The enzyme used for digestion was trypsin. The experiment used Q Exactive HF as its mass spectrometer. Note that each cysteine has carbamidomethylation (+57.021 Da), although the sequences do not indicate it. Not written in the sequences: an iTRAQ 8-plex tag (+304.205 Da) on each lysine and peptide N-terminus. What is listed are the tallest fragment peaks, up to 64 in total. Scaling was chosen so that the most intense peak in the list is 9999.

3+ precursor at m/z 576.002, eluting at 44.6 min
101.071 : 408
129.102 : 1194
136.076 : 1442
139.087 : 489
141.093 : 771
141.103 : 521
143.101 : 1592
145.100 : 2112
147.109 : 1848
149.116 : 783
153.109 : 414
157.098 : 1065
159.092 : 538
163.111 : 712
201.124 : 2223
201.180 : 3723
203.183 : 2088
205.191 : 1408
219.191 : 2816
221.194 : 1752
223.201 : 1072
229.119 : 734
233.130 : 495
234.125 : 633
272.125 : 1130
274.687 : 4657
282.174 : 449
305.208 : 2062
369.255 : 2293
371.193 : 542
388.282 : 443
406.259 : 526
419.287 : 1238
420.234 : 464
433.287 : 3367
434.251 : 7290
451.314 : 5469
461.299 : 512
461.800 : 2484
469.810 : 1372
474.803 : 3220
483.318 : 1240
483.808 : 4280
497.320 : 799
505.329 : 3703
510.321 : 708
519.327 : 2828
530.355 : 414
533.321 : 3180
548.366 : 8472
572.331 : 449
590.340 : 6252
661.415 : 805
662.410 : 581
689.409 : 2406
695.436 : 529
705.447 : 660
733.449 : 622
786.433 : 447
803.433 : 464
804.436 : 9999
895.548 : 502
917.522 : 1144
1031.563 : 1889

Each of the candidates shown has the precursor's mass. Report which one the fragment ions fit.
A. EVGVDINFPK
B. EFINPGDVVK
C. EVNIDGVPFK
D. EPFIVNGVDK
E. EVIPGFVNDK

The answer is A. Matches (b and y ions) = 11 for A, 2 for B, 5 for C, 2 for D and 3 for E.

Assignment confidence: 99%
Peak labels:
int VG-CO	129.102
int VG	157.098
int DI-CO	201.124
int DI	229.119
y2²⁺	274.687
cleaved tag	305.208
int VGVD	371.193
a1	406.259
b1	434.251
y1	451.314
a2	505.329
y2-H2O	530.355
b2	533.321
y2	548.366
b3-H2O	572.331
b3	590.340
a4	661.415
b4	689.409
y3	695.436
b5-H2O	786.433
b5	804.436
b6	917.522
b7	1031.563